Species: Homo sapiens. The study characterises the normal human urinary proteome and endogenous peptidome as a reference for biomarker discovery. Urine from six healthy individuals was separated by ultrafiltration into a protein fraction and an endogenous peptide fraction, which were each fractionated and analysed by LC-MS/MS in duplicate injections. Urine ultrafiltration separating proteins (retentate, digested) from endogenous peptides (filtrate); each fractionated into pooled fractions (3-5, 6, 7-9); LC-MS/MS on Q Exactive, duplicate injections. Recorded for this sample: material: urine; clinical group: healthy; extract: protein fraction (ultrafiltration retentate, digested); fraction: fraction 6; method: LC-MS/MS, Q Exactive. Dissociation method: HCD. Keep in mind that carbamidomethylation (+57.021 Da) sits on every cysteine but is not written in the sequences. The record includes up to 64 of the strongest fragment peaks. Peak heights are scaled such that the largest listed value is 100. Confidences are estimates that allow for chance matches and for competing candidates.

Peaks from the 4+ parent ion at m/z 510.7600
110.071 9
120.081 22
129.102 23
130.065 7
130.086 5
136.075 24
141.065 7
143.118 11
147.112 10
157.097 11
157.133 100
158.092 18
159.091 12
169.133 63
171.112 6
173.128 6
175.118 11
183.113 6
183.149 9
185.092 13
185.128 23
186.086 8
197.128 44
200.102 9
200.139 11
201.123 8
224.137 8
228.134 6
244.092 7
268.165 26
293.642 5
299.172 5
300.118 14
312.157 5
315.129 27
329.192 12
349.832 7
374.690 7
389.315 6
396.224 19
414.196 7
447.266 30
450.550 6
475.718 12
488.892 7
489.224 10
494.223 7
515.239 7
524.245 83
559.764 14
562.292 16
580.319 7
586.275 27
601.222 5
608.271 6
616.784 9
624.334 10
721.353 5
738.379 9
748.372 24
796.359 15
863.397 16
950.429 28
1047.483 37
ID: AIPVAQDLNAPSDWDSRGK (high, 99%)
Modified residues: none | Calculated mass: 2039.0072 Da | Explained intensity: 78% | Bonds covered: 10 of 18 | From protein: Osteopontin (SPP1, P10451) | Residues: 204-222 | Measured neutral mass: 2039.011 Da | Order taken from the database: A1-I2, P3-L8, S16-G18
What each peak is:
ion	m/z
a2	157.133
y9^2	524.245
internal PV-CO	169.133
internal PV	197.128
y9	1047.483
y4	447.266
y8	950.429
internal AQD	315.129
internal PVA	268.165
y6	748.372
y1-H2O	129.102
b2	185.128
internal PVAQ	396.224
internal NA-CO	158.092
y5	562.292
y7	863.397
internal PSD	300.118
y10^2	559.764
internal PS	185.092
y8^2	475.718
imm. W	159.091
internal VA-CO	143.118
internal PS-CO	157.097
internal LN-CO	200.139
internal PVAQDL	624.334
y1	147.112
internal AQ	200.102
y11^2	616.784
y4^2	224.137
internal NA	186.086
y9-H2O^2	515.239
y6^2	374.690
internal VAQD	414.196
y9^3	349.832
internal QD	244.092
y11-NH3^2	608.271
internal VA	171.112
internal LN	228.134
internal VAQ	299.172
internal PSDWD	601.222
y1-NH3	130.086